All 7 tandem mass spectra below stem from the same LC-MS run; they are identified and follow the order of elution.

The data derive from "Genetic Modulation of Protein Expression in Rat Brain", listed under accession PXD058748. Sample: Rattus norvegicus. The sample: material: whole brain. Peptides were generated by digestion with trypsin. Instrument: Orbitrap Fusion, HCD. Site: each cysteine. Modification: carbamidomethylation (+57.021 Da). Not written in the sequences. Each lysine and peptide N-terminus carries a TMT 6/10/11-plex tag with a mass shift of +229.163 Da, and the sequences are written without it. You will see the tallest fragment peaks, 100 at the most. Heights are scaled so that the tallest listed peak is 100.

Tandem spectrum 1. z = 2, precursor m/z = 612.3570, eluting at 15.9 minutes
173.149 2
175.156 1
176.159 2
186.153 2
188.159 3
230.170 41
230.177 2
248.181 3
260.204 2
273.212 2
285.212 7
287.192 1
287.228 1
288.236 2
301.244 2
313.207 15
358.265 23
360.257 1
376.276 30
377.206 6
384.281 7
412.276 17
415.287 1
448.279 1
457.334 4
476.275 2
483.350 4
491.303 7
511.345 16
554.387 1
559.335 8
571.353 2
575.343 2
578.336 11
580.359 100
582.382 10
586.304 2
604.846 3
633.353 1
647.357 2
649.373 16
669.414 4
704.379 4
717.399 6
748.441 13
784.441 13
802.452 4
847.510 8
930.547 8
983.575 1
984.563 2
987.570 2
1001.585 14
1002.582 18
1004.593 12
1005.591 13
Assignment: M[Oxidation]VVASDK
Match confidence: 99%
Bond coverage: 6 of 6; Neutral mass: 1222.699 Da
Fragment matches: 230.170 is tag ion | 358.265 is y1-H2O | 376.276 is y1 | 377.206 is b1 | 412.276 is b2-CH4SO | 448.279 is a2 | 476.275 is b2 | 491.303 is y2 | 511.345 is b3-CH4SO | 575.343 is b3 | 578.336 is y3 | 580.359 is precursor-CH4SO++ | 582.382 is b4-CH4SO | 649.373 is y4 | 669.414 is b5-CH4SO | 748.441 is y5 | 784.441 is b6-CH4SO | 847.510 is y6

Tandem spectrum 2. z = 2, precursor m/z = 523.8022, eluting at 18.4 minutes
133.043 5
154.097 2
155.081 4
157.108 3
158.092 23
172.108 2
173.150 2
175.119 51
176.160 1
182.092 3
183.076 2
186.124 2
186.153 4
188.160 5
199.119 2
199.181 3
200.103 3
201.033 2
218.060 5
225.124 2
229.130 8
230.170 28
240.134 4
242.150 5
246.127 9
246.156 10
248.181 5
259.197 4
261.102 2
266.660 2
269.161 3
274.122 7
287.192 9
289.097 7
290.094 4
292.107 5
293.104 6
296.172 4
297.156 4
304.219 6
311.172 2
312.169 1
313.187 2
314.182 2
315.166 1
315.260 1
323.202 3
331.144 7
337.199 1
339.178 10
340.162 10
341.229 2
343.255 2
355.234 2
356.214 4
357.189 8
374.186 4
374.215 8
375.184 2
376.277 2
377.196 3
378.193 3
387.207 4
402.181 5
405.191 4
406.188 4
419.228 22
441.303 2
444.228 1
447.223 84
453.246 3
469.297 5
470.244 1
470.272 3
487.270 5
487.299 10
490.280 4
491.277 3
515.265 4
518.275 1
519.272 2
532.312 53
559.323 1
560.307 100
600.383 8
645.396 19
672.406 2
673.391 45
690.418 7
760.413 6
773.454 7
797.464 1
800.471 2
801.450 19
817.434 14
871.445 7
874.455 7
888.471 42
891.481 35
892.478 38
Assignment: GCLIQAR
Match confidence: 99%
Bond coverage: 6 of 6; Protein: C2 calcium-dependent domain containing 5 (C2cd5, A0ABK0LND7); Position in protein: 573-579; Protein's organism: Rattus norvegicus; Neutral mass: 1045.590 Da
Fragment matches: 133.043 is C(cam) immonium | 157.108 is y1-H2O | 158.092 is y1-NH3 | 172.108 is internal QA-CO | 175.119 is y1 | 200.103 is internal QA | 229.130 is y2-NH3 | 230.170 is tag ion | 242.150 is internal IQ | 246.127 is internal CL-CO | 246.156 is y2 | 259.197 is a1 | 274.122 is internal CL | 287.192 is b1 | 313.187 is internal IQA | 355.234 is internal LIQ | 357.189 is y3-NH3 | 374.215 is y3 | 387.207 is internal CLI | 419.228 is a2 | 447.223 is b2 | 470.272 is y4-NH3 | 487.299 is y4 | 515.265 is internal CLIQ | 532.312 is a3 | 560.307 is b3 | 600.383 is y5 | 645.396 is a4 | 673.391 is b4 | 760.413 is y6 | 773.454 is a5 | 801.450 is b5

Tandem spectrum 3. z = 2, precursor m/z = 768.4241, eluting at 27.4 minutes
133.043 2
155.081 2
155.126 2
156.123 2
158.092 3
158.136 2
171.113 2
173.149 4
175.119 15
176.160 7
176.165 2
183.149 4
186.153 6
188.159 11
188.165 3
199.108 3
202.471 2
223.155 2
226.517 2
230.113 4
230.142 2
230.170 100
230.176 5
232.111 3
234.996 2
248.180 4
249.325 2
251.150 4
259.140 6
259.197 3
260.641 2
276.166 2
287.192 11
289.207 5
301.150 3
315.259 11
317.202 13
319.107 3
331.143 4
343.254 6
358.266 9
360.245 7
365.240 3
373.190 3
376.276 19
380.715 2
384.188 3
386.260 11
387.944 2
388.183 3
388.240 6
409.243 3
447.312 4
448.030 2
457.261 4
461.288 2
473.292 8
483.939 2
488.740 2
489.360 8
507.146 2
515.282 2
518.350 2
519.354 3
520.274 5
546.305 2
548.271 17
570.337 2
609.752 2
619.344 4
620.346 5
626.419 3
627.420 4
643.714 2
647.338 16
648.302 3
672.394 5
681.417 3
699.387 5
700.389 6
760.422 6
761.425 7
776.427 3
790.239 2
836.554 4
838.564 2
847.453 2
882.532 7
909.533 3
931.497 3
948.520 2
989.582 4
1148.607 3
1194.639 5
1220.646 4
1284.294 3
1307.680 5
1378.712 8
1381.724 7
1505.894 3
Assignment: SACVLSTQAITR
Match confidence: 99%
Bond coverage: 8 of 11; Neutral mass: 1534.834 Da
Fragment matches: 133.043 is C(cam) immonium | 158.092 is y1-NH3 | 175.119 is y1 | 230.170 is tag ion | 259.140 is y2-NH3 | 276.166 is y2 | 289.207 is a1 | 301.150 is internal TQA | 317.202 is b1 | 331.143 is internal ACV | 360.245 is a2 | 373.190 is internal CVL | 388.183 is internal STQA | 388.240 is b2 | 520.274 is a3 | 548.271 is b3 | 570.337 is y5-H2O | 619.344 is a4 | 647.338 is b4 | 760.422 is b5 | 776.427 is y7 | 847.453 is b6 | 1148.607 is y10

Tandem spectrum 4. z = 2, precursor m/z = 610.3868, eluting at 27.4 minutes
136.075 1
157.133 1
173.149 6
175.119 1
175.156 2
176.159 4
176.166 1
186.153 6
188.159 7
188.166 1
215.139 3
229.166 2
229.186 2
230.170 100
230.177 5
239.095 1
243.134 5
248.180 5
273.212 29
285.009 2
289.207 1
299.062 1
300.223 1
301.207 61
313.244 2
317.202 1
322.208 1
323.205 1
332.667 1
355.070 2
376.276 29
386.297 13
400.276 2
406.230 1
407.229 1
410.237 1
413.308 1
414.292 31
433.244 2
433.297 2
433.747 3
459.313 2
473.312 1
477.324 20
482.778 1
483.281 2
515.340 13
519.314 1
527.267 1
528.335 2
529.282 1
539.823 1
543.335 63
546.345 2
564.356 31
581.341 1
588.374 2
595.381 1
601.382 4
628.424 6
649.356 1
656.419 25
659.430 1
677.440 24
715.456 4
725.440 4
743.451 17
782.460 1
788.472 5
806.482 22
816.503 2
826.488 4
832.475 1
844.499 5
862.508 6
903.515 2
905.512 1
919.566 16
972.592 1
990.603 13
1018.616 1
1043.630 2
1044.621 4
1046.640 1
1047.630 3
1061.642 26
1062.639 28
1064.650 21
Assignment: AIELSTK
Match confidence: 99%
Bond coverage: 6 of 6; Protein: Syntaxin binding protein 5L (Stxbp5l, D3ZU84); Position in protein: 198-204; Protein's organism: Rattus norvegicus; Neutral mass: 1218.759 Da
Fragment matches: 215.139 is internal IE-CO | 230.170 is tag ion | 243.134 is internal IE | 273.212 is a1 | 301.207 is b1 | 376.276 is y1 | 386.297 is a2 | 414.292 is b2 | 459.313 is y2-H2O | 477.324 is y2 | 515.340 is a3 | 543.335 is b3 | 546.345 is y3-H2O | 564.356 is y3 | 601.382 is precursor-H2O++ | 628.424 is a4 | 656.419 is b4 | 659.430 is y4-H2O | 677.440 is y4 | 715.456 is a5 | 725.440 is b5-H2O | 743.451 is b5 | 788.472 is y5-H2O | 806.482 is y5 | 816.503 is a6 | 826.488 is b6-H2O | 844.499 is b6 | 919.566 is y6

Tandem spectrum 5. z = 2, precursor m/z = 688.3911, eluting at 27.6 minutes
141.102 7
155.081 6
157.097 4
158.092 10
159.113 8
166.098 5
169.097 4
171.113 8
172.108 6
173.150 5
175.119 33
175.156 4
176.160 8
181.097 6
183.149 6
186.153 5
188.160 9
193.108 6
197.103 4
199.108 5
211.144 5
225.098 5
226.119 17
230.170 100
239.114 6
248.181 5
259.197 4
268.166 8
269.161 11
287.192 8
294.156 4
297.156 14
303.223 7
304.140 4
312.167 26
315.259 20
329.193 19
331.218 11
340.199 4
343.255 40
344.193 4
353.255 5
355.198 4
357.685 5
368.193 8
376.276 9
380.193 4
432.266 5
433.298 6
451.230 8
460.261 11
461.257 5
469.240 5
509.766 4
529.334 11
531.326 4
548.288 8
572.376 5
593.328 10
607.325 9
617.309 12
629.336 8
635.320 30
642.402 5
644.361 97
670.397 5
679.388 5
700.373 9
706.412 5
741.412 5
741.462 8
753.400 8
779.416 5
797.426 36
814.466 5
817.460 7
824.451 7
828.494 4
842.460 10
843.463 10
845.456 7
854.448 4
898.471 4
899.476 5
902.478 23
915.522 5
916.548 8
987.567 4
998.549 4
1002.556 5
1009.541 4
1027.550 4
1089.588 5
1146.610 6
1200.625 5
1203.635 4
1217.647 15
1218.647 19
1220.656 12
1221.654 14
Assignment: GSSSSPLGISVR
Match confidence: 99%
Bond coverage: 8 of 11; Protein: Similar to cerebellin 4 (Cbln4, A6KKW1); Position in protein: 51-62; Protein's organism: Rattus norvegicus; Neutral mass: 1374.768 Da
Fragment matches: 158.092 is y1-NH3 | 175.119 is y1 | 230.170 is tag ion | 259.197 is a1 | 287.192 is b1 | 344.193 is y3-NH3 | 461.257 is b3 | 531.326 is y5 | 548.288 is b4 | 607.325 is a5 | 617.309 is b5-H2O | 635.320 is b5 | 679.388 is precursor-H2O++ | 741.462 is y7 | 817.460 is a7 | 828.494 is y8 | 845.456 is b7 | 902.478 is b8 | 915.522 is y9 | 1002.556 is y10 | 1089.588 is y11
Probable second peptide in the scan: IWDPTPSHTPAGAATPGR/3 at m/z 687.70, with 329.193 is y3 | 529.334 is b2 | 629.336 is y7 | 644.361 is b3 | 700.373 is y8 | 741.412 is b4 | 797.426 is y9 | 842.460 is b5 | 898.471 is y10

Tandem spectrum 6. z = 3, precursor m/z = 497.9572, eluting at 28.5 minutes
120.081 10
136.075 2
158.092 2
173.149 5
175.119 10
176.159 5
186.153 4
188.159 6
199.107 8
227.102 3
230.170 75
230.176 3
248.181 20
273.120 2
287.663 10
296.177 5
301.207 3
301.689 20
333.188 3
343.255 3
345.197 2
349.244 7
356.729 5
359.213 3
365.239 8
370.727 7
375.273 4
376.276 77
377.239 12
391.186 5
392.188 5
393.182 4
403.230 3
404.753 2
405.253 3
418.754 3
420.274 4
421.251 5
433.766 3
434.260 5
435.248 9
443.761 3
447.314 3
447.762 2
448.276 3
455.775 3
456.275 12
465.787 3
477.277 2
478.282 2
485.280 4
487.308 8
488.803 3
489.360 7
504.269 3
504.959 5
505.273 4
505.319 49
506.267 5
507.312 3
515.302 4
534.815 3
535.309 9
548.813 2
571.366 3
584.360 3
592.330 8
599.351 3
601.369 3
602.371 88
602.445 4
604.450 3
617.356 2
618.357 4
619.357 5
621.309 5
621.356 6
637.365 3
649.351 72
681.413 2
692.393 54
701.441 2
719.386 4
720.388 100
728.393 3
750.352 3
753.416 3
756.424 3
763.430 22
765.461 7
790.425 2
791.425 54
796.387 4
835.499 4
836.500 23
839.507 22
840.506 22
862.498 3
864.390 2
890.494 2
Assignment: FGTGGAAVPEK
Match confidence: 99%
Bond coverage: 10 of 10; Protein: Elongin-A (Eloa, Q63187); Position in protein: 682-692; Protein's organism: Rattus norvegicus; Neutral mass: 1490.850 Da
Fragment matches: 120.081 is F immonium | 199.107 is internal PE-CO | 227.102 is internal PE | 230.170 is tag ion | 273.120 is internal GTGG | 301.689 is y3++ | 349.244 is a1 | 376.276 is y1 | 377.239 is b1 | 434.260 is b2 | 487.308 is y2-H2O | 505.319 is y2 | 507.312 is a3 | 535.309 is b3 | 584.360 is y3-H2O | 592.330 is b4 | 602.371 is y3 | 621.356 is a5 | 649.351 is b5 | 692.393 is a6 | 701.441 is y4 | 720.388 is b6 | 763.430 is a7 | 791.425 is b7 | 862.498 is a8 | 890.494 is b8

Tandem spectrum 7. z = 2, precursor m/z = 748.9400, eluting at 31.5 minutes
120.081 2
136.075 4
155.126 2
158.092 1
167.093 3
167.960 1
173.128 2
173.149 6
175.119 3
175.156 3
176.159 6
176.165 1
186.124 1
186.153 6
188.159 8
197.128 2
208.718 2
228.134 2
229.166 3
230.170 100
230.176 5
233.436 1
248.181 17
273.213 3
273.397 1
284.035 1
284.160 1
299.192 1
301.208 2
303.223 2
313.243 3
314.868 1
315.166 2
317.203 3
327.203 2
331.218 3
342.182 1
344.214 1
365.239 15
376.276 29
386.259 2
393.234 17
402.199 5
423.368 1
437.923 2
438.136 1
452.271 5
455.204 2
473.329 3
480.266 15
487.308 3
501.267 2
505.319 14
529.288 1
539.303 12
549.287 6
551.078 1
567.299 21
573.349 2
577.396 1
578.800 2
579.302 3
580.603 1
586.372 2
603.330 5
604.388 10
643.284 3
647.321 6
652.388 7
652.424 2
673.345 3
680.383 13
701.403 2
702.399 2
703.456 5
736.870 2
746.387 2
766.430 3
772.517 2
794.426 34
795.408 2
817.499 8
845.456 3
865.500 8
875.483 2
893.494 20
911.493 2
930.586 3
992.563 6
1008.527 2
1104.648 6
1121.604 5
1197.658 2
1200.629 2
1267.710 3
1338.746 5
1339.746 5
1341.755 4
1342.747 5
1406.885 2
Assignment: YSSINVVEK
Match confidence: 99%
Bond coverage: 8 of 8; Protein: B-cell receptor-associated protein (Bcap29, Q5XIU4); Position in protein: 73-81; Protein's organism: Rattus norvegicus; Neutral mass: 1495.865 Da
Fragment matches: 136.075 is Y immonium | 228.134 is internal IN | 230.170 is tag ion | 315.166 is internal SIN | 327.203 is internal INV | 365.239 is a1 | 376.276 is y1 | 393.234 is b1 | 402.199 is internal SSIN | 452.271 is a2 | 480.266 is b2 | 487.308 is y2-H2O | 505.319 is y2 | 539.303 is a3 | 549.287 is b3-H2O | 567.299 is b3 | 586.372 is y3-H2O | 604.388 is y3 | 652.388 is a4 | 680.383 is b4 | 703.456 is y4 | 766.430 is a5 | 794.426 is b5 | 817.499 is y5 | 865.500 is a6 | 875.483 is b6-H2O | 893.494 is b6 | 930.586 is y6 | 992.563 is b7 | 1104.648 is y8 | 1121.604 is b8